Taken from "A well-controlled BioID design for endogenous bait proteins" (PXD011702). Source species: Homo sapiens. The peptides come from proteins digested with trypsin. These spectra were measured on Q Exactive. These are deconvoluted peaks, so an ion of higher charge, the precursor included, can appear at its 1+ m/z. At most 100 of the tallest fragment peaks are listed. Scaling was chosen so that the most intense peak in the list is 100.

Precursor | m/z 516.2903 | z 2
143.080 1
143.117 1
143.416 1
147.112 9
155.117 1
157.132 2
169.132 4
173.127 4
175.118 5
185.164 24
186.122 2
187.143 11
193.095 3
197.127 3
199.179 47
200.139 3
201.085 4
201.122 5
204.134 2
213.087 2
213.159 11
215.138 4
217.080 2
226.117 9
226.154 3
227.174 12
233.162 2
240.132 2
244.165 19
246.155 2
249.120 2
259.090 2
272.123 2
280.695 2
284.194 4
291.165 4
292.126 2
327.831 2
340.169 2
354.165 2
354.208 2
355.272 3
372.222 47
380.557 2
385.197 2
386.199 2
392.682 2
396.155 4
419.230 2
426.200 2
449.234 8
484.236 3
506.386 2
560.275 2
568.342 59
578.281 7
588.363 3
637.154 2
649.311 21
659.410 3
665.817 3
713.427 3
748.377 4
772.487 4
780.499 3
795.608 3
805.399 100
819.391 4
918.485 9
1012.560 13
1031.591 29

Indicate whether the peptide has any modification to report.
The answer is no.

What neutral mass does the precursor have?
Mass (neutral) 1030.566 Da, computed as (m/z − 1.00728) × 2.

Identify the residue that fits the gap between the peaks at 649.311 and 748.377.
Observed difference: 99.066. Matching residue: valine (V). Residue mass: 99.068.

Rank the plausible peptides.
- IIGVAETGSGK (99%)

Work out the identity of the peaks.
m/z 147.112: y1
m/z 204.134: y2
m/z 291.165: y3
m/z 449.234: y5
m/z 578.281: y6
m/z 649.311: y7
m/z 748.377: y8
m/z 805.399: y9
m/z 918.485: y10
m/z 227.174: b2
m/z 284.194: b3
m/z 186.122: y2-H2O
m/z 199.179: a2